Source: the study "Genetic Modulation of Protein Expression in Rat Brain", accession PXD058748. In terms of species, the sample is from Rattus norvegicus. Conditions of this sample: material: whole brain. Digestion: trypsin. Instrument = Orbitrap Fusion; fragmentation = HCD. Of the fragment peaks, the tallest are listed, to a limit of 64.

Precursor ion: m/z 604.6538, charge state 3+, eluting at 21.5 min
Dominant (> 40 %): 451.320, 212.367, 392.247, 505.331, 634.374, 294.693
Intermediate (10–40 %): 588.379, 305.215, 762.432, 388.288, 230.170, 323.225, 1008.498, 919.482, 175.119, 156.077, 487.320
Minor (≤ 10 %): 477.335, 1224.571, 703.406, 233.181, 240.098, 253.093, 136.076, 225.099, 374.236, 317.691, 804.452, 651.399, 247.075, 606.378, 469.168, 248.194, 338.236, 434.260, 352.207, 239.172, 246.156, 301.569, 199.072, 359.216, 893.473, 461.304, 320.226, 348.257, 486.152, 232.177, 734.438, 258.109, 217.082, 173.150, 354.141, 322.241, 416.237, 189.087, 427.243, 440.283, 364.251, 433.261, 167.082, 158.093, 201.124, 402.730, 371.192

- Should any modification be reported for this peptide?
  Yes, it is modified: a TMTpro tag on the N-terminus and a TMTpro tag on K10.

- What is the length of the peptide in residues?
  Its length is 10 residues.

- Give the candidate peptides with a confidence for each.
  [TMTpro]-SIEQMDTDHK[TMTpro]
Conf.: confident, 99%

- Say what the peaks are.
  451.32 y1 | 392.25 b1 | 505.33 b2 | 634.37 b3 | 294.69 y2++ | 588.38 y2 | 305.22 intact tag | 762.43 b4 | 1008.50 b6 | 919.48 y5 | 487.32 b2-H2O | 477.34 a2 | 1224.57 b8 | 703.41 y3 | 240.10 int(EQ-H2O) | 253.09 int(DH) | 225.10 int(DH-CO) | 804.45 y4 | 247.08 int(MD) | 606.38 a3 | 469.17 int(DTDH) | 352.21 y3++ | 199.07 int(DT-H2O) | 893.47 b5 | 734.44 a4 | 258.11 int(EQ) | 217.08 int(DT) | 354.14 int(TDH) | 189.09 int(DT-CO) | 364.25 a1 | 402.73 y4++ | 371.19 int(IEQ)